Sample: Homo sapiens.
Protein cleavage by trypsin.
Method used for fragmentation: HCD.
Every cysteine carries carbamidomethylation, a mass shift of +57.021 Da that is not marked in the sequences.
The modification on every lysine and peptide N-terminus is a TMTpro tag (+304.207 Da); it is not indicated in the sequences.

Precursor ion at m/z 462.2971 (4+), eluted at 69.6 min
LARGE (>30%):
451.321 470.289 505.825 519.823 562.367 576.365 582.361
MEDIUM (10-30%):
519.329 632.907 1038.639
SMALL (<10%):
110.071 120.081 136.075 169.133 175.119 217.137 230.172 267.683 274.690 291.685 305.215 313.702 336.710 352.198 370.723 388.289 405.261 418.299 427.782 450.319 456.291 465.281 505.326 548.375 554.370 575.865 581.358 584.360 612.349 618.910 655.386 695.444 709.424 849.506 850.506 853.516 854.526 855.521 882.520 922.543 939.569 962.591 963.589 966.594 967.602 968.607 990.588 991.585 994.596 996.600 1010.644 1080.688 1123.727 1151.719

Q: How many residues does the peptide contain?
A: The peptide is 12 residues long.

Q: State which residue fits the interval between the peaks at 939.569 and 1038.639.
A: The spacing of 99.070 matches valine (V), whose residue mass is 99.068.

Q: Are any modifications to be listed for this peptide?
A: No, none.

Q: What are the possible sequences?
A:
  GRPGPIGVLLMK, probability 99%

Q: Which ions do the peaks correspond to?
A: 451.321 [y1]; 582.361 [y2]; 291.685 [y2++]; 695.444 [y3]; 336.710 [b4++]; 939.569 [b7]; 470.289 [b7++]; 1038.639 [b8]; 519.823 [b8++]; 1151.719 [b9]; 576.365 [b9++]; 632.907 [b10++]; 655.386 [b4-NH3]; 922.543 [b7-NH3]; 1010.644 [a8]; 1123.727 [a9]; 305.215 [intact tag]

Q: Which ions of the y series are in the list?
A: y1, y2 and y3.

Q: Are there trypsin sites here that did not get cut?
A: Zero missed sites.